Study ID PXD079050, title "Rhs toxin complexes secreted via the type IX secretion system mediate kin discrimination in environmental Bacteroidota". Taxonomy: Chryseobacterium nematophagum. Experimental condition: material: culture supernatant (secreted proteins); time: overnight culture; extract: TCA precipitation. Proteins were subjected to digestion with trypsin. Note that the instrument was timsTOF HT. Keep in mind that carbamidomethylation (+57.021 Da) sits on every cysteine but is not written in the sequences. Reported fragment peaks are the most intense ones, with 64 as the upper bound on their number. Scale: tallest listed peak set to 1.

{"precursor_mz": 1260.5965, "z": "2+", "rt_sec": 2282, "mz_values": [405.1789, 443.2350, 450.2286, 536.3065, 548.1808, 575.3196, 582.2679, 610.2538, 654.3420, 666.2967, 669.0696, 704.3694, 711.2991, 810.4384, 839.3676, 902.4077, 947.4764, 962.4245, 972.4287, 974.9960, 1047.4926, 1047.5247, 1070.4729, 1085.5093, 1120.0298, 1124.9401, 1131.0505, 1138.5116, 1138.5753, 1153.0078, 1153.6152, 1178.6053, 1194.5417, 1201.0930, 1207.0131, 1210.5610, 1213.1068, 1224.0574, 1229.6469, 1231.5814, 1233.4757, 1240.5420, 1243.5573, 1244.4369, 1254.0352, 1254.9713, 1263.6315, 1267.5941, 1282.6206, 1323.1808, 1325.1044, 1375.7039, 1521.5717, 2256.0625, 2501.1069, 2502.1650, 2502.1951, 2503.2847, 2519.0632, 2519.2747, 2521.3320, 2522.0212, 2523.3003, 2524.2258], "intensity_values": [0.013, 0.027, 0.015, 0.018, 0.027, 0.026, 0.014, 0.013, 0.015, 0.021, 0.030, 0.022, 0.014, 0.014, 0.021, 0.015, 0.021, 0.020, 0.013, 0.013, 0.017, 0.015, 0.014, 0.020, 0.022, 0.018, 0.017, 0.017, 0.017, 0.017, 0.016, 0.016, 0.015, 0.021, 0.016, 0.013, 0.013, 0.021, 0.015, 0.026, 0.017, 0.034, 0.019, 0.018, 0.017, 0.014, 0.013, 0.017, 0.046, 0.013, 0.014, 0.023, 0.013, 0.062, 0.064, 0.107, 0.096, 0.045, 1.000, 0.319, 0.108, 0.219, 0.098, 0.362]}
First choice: TYSGEATFNSSLSQTEIENSQVK
Posterior probability: 0.60
Neutral mass: 2519.178 Da
Labelled peaks: 575.3196 y5+ | 704.3694 y6+ | 839.3676 b8-H2O+ | 947.4764 y17-H2O++ | 1047.4926 y19-H2O++ | 1047.5247 y9+ | 1120.0298 y21-NH3++ | 1240.5420 b12-H2O+ | 1375.7039 y12+ | 2256.0625 y21+